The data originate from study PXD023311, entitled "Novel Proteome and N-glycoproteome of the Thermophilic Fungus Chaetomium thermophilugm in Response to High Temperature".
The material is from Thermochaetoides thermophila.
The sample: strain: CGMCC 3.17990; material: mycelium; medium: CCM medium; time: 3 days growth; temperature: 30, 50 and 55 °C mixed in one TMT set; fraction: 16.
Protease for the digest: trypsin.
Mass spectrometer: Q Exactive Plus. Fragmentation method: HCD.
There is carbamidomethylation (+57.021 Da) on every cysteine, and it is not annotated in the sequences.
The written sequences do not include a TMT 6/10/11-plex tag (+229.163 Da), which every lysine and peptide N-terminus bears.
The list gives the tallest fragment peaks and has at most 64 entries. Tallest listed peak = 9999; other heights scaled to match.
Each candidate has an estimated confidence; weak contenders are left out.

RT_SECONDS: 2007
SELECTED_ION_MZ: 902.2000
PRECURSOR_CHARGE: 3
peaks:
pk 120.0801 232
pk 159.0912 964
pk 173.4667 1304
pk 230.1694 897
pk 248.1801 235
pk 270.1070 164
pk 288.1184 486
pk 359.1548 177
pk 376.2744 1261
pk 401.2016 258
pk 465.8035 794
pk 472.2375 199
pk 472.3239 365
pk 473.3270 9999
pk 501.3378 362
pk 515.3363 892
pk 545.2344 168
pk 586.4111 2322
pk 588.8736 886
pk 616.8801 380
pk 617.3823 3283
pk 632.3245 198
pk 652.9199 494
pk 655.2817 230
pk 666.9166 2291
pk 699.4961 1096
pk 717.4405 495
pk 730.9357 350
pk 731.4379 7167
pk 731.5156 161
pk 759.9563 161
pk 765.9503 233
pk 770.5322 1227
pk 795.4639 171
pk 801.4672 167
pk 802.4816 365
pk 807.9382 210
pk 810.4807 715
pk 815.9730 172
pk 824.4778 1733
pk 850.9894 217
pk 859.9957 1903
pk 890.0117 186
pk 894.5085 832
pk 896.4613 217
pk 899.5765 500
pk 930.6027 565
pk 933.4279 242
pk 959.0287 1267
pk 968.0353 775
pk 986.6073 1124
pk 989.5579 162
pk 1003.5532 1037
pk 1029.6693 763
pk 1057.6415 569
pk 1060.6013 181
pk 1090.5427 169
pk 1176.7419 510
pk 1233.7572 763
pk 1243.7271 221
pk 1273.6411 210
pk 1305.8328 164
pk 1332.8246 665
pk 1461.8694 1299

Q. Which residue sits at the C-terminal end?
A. Lysine (K).

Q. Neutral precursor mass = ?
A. By the relation M = (m/z − 1.00728) × 3, M is 2703.578 Da.

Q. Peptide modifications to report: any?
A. No reportable modification.

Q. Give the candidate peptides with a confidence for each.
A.
- KLTEVFGVEWASEAIIPK - 99%

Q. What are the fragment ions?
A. 376.27 (y1 +K) | 473.33 (y2 +P) | 586.41 (y3 +I) | 699.50 (y4 +I) | 770.53 (y5 +A) | 899.58 (y6 +E) | 986.61 (y7 +S) | 1057.64 (y8 +A) | 1243.73 (y9 +W) | 930.60 (b4) | 465.80 (b4++) | 1029.67 (b5 +V) | 515.34 (b5++) | 1176.74 (b6 +F) | 588.87 (b6++) | 1233.76 (b7 +G) | 617.38 (b7++) | 1332.82 (b8 +V) | 666.92 (b8++) | 1461.87 (b9 +E) | 731.44 (b9++) | 824.48 (b10++ +W) | 860.00 (b11++ +A) | 968.04 (b13++ +SE) | 1003.55 (b14++ +A) | 850.99 (b11-H2O++) | 894.51 (b12-H2O++) | 959.03 (b13-H2O++) | 270.11 (internal-ASE-H2O) | 288.12 (internal-ASE) | 359.15 (internal-ASEA) | 401.20 (internal-SEAI) | 120.08 (imm F) | 159.09 (imm W) | 230.17 (tag ion)